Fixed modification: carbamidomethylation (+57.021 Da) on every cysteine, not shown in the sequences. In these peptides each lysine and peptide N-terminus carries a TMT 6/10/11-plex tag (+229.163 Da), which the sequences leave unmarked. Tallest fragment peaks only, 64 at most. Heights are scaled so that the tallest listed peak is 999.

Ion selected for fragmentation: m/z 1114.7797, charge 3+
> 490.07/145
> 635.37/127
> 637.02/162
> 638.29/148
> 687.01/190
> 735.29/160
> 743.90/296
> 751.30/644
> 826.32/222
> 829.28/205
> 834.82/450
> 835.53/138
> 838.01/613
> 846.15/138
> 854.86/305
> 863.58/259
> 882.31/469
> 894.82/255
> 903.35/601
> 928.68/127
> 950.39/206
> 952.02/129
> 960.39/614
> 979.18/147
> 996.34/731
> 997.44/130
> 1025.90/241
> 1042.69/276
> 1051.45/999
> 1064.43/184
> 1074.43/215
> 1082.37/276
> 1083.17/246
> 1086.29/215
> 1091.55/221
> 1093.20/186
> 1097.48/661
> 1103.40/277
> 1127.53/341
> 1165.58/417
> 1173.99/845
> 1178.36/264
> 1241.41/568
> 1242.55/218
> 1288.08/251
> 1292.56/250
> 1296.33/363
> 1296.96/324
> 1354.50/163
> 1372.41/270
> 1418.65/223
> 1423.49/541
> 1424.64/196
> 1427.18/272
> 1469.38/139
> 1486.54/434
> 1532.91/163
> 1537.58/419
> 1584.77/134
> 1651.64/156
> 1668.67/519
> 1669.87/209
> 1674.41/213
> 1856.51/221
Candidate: QYNSNNNNNMNMGMNMNMNMNM(ox)NNSR (90%); or QYNSNNNNNMNMGMNMNMNM(ox)NMNNSR (10%)
Localization is not certain.
Modifications: oxidation on M22 | Elemental formula: C123[13C]4H205N44[15N]O47S7 | Calculated mass: 3341.3184 Da | Precursor mass error: -0.3 ppm | Precursor neutral mass: 3341.317 Da
Assignments, assuming the first: 490.07: y(4), 635.37: b(3), 687.01: y(11)(2+), 743.90: y(12)(2+), 751.30: y(6), 829.28: y(14)-17(2+) or y(14)-18(2+), 834.82: b(12)(2+), 838.01: y(14)(2+), 863.58: b(13)(2+), 882.31: y(7), 894.82: y(15)-17(2+) or y(15)-18(2+), 903.35: y(15)(2+), 950.39: b(6), 960.39: y(16)(2+), 996.34: y(8), 997.44: y(8) iso1, 1025.90: y(17)(2+), 1051.45: b(16)(2+), 1064.43: b(7), 1127.53: y(9), 1173.99: b(18)(2+), 1178.36: b(8), 1241.41: y(10), 1242.55: y(10) iso1, 1292.56: b(9), 1296.33: b(20)(2+), 1354.50: y(23)(2+) or y(11)-18, 1372.41: y(11), 1423.49: b(10), 1424.64: b(10) iso1, 1427.18: b(22)(2+), 1486.54: y(12), 1537.58: b(11), 1584.77: b(25)(2+), 1651.64: b(12)-17, 1668.67: b(12)

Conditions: The specimen is from Saccharomyces cerevisiae. Recorded for this sample: run type: fraction series; method: TMT 2-plex, multinotch SPS-MS3, Orbitrap Fusion; fraction: super-fraction 1. Fragment tolerance: 0.5 m/z.